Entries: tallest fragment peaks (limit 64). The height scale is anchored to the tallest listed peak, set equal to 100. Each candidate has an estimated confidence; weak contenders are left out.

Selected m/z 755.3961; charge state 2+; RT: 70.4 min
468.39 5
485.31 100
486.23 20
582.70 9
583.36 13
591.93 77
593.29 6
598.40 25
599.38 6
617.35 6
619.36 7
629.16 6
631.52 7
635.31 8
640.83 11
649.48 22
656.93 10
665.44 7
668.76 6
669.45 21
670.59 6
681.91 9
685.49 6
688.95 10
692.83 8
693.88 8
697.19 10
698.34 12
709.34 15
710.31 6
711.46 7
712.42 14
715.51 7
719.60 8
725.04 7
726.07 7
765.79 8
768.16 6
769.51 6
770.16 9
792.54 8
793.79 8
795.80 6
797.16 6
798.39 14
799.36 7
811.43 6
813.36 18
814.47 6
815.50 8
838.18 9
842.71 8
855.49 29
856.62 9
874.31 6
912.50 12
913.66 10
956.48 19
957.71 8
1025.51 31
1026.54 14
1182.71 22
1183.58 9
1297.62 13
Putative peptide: IVDPETGEALPVNR - 99%
Mods: none
Theoretical neutral mass: 1508.7835 Da
Error: -3.9 ppm
Explained intensity: 57%
Bond coverage: 8 of 13
Measured neutral mass: 1508.778 Da
Fragment assignments: y4 (485.31), y5 (598.40), y6 (669.45), y7 (798.39), y8 (855.49), y9 (956.48), y11 (1182.71), y11^2+ (591.93), y12 (1297.62), y12^2+ (649.48), b7 (712.42), b9 (912.50), b10 (1025.51), y4 M+1 (486.23), y5 M+1 (599.38), y6 M+1 (670.59), y7 M+1 (799.36), y8 M+1 (856.62), b10 M+1 (1026.54), y11 M+1 (1183.58)

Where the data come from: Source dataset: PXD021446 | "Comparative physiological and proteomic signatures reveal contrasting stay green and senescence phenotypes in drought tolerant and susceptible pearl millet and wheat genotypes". Species listed for the study: Triticum aestivum and [Pennisetum] glaucum subsp. monodii. SDS/phenol protein extraction, SDS-PAGE pre-fractionation, in-gel trypsin digestion; 1 µg peptides on EASY-Spray C18 50 cm column, 90 min gradient, nESI-MS/MS on LTQ Orbitrap Elite, top-20 CID data-dependent acquisition; NSAF label-free quantification. Recorded for this sample: extract: total protein, SDS-PAGE pre-fractionated, in-gel tryptic digest. Digestion was done with trypsin. The instrument in this experiment was LTQ Orbitrap Elite; ions were fragmented by CID. Expect fragment mass errors of up to 0.5 m/z.